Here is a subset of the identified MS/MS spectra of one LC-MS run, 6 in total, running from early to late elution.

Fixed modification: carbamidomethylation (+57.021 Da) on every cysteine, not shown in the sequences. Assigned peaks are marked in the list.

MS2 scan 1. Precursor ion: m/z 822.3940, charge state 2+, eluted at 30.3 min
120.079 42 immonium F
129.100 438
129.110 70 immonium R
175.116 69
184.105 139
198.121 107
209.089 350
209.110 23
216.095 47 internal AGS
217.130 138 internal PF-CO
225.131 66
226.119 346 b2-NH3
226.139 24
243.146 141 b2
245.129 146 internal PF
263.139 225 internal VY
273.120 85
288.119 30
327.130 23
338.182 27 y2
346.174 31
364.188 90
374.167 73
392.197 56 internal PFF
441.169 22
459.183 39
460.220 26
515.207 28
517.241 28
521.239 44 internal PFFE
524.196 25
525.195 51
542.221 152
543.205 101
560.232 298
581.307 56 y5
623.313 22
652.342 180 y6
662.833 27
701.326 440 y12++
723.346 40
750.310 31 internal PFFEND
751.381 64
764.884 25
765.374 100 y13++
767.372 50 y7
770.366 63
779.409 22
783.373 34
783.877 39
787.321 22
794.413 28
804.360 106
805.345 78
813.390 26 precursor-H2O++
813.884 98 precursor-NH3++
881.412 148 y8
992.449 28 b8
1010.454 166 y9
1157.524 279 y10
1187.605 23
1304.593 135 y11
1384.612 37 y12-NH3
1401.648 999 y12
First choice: NKPFFENDAGSVYR (very strong, 99%)
Calculated mass: 1642.7740 Da; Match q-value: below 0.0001; Residues the ladder does not order: G10-V12, Y13-R14

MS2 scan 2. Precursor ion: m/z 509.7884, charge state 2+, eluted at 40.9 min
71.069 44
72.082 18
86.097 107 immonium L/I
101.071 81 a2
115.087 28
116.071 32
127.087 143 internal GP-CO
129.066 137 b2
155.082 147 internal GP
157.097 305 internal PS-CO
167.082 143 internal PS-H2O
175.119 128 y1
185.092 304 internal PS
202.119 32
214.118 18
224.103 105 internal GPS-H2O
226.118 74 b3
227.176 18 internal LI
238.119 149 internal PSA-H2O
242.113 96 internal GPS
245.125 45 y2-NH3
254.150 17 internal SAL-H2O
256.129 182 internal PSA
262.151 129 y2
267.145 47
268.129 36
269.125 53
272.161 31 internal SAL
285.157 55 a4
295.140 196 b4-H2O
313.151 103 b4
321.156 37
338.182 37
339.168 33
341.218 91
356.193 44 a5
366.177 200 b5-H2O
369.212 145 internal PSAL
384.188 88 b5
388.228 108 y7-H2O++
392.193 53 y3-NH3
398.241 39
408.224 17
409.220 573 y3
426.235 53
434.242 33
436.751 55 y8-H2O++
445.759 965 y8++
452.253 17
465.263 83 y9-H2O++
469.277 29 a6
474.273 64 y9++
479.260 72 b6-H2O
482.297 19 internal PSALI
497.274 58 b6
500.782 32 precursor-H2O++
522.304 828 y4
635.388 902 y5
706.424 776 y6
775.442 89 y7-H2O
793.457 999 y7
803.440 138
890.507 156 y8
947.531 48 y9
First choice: AGPSALIFSR (very strong, 99%)
Calculated mass: 1017.5607 Da; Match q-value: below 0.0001; Residues the ladder does not order: none

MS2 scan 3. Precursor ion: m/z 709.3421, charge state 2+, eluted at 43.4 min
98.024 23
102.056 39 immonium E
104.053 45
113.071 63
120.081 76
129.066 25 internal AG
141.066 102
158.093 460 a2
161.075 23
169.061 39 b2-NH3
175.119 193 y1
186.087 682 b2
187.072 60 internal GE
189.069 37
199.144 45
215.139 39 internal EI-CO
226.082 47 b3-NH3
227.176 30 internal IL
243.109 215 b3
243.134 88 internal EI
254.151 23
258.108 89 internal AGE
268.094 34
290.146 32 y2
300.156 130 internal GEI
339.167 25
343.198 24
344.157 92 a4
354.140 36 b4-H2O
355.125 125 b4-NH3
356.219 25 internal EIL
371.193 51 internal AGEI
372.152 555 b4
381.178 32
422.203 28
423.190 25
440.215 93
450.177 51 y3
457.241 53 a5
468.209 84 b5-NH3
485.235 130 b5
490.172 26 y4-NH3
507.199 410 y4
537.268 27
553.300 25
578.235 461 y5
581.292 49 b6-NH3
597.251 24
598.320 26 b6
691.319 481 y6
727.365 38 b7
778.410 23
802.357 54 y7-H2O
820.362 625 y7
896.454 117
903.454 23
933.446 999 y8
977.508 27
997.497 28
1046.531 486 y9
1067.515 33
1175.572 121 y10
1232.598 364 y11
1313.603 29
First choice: NAGEILELAGCDR (very strong, 99%)
Calculated mass: 1416.6667 Da; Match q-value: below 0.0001; Residues the ladder does not order: N1-A2

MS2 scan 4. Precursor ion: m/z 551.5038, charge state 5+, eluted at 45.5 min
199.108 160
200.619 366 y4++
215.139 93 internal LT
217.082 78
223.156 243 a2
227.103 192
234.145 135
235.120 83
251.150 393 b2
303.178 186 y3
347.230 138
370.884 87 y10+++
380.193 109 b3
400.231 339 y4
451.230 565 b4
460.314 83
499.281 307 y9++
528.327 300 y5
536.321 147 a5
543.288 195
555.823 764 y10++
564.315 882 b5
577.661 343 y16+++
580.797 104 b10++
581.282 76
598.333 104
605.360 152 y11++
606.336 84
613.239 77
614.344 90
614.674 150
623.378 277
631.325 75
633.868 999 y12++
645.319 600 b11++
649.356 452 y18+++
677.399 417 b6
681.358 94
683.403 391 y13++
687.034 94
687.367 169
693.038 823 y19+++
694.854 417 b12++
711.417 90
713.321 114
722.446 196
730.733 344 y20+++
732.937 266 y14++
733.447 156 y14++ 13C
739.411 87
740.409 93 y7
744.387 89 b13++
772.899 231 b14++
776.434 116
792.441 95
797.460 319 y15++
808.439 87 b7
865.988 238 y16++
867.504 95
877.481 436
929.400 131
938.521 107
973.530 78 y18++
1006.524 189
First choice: HLEALLMSQHEVVGVLTRPDKPAGR (very strong, 99%)
Calculated mass: 2752.4807 Da; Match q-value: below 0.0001; Residues the ladder does not order: H1-L2, S8-Q9, T17-R18, P19-D20, A23-R25

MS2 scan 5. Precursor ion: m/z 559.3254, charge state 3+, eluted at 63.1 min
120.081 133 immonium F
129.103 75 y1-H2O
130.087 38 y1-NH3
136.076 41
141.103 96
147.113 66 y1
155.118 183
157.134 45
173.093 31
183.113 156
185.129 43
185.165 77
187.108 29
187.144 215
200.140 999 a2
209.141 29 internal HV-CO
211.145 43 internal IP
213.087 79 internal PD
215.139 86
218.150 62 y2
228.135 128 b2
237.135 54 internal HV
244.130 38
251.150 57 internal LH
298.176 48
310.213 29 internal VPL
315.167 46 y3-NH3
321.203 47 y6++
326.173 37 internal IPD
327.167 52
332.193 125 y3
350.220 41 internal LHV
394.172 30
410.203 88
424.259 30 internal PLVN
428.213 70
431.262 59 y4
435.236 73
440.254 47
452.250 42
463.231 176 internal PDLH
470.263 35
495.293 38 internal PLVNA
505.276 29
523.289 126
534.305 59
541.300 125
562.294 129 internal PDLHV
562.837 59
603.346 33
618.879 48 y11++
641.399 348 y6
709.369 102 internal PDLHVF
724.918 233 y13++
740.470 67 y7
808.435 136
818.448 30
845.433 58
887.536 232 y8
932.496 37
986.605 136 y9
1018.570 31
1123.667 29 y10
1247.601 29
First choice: NIPDLHVFVPLVNAK (very strong, 99%)
Calculated mass: 1674.9457 Da; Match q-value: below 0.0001; Residues the ladder does not order: N1-I2, P3-D4, P10-L11

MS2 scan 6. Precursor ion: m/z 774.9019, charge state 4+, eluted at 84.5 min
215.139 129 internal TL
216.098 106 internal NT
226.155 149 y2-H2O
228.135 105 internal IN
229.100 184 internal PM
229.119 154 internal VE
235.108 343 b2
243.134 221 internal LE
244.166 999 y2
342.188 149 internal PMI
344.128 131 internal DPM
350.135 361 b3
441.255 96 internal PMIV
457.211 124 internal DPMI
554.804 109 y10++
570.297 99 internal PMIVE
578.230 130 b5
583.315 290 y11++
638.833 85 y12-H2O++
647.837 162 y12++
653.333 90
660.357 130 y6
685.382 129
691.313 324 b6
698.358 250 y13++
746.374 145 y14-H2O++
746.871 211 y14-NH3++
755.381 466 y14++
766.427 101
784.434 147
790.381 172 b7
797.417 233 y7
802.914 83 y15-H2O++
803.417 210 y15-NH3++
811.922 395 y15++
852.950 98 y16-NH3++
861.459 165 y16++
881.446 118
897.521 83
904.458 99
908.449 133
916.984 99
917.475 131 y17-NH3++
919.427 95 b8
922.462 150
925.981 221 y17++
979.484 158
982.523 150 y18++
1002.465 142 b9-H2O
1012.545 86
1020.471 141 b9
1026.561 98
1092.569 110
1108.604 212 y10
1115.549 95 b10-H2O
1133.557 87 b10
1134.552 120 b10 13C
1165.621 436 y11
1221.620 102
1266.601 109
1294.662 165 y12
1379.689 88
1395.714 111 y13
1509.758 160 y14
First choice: SFDPMIVETLLEVINTEGPTLHTESVPK (very strong, 99%)
Calculated mass: 3095.5737 Da; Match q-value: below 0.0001; Residues the ladder does not order: S1-F2, P4-M5, P19-L21, T23-V26, P27-K28

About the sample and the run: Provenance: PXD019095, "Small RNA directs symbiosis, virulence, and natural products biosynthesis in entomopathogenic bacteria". The sample is from Photorhabdus laumondii. The proteins were cleaved with trypsin. Analysis was carried out on Q Exactive.